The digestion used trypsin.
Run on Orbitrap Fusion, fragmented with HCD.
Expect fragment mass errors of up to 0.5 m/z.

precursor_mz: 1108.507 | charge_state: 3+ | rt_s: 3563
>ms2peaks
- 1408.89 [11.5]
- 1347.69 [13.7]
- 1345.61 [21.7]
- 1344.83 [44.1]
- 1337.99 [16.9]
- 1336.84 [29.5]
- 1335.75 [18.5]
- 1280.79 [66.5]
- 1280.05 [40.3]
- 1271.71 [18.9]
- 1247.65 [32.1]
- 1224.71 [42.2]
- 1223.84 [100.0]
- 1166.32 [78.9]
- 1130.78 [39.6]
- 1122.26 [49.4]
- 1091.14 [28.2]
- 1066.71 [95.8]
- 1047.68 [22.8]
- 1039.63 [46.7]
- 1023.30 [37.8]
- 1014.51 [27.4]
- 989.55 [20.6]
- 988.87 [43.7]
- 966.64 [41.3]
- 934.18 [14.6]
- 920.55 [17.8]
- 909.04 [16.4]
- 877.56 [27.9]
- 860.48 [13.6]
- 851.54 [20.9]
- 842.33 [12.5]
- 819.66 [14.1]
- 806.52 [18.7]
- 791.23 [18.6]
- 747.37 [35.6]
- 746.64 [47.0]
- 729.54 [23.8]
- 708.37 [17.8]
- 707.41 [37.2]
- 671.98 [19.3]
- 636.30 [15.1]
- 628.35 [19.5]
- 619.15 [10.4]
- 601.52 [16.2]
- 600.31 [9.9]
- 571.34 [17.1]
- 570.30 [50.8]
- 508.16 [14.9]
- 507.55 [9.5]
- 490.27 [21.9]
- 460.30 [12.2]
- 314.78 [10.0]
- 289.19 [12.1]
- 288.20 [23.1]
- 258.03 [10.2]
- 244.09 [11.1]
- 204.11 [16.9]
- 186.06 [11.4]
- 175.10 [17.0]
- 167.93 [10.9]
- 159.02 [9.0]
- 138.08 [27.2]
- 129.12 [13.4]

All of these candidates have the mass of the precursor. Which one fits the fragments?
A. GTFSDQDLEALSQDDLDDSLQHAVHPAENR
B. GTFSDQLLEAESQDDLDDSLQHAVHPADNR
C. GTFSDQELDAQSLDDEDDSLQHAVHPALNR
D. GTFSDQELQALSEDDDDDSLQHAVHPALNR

C - GTFSDQELDAQSLDDEDDSLQHAVHPALNR. b and y ions matched: 13 for A, 9 for B, 25 for C and 19 for D.

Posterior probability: 0.99
Matched peaks:
y22++ or b22++ 1223.84
y19++ 1066.71
y21++ 1166.32
y5 570.30
y24++ 1344.83
y17++ 966.64
y23++ 1280.05
y20++ 1130.78
y18++ 1023.30
y6 707.41
b7-H2O 747.37
y8 877.56
y9 1014.51
y13++ 729.54
b3-H2O 288.20
b5-H2O 490.27
y15++ 851.54
y11++ 628.35
y12++ 671.98
y7 806.52
y24-H2O++ 1335.75
y6 13C 708.37
y5 13C 571.34
y1 175.10
y16++ 909.04
b6 636.30
b5 508.16
b17++ 934.18
y8-NH3 or b8-H2O 860.48
y25++ 1408.89
b6-NH3 619.15
b2 159.02